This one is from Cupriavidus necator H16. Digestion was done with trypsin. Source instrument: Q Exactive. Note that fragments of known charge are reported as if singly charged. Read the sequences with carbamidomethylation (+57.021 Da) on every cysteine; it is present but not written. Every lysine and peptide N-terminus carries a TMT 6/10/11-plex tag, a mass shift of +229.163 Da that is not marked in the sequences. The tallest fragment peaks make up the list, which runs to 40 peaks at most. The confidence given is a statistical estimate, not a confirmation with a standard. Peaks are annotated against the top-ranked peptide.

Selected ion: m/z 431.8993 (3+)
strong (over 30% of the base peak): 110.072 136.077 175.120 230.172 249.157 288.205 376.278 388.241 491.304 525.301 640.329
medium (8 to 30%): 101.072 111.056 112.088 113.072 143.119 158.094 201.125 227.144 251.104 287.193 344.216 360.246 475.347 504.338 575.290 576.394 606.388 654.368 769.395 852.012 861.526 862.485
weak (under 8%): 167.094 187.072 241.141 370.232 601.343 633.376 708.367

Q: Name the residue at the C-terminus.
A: K, that is, lysine.

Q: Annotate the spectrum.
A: 110.072: imm. H, 136.077: imm. Y, 230.172: tag ion, 287.193: b1, 360.246: a2, 370.232: b2-H2O, 376.278: y1, 388.241: b2, 491.304: y2, 525.301: b3, 640.329: b4, 654.368: y3, 769.395: y4

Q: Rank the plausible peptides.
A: GTHDYDK - 0.99

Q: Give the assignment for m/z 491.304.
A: m/z 491.304 is y2: the last 2 residues (DK), charge 1+.

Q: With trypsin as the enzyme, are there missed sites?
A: Zero missed sites.

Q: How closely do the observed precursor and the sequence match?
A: A theoretical m/z of 431.8995 puts the error at -0.5 ppm.

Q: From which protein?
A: Ubiquinone biosynthesis O-methyltransferase (ubiG, Q0KDI7), residues 194 to 200.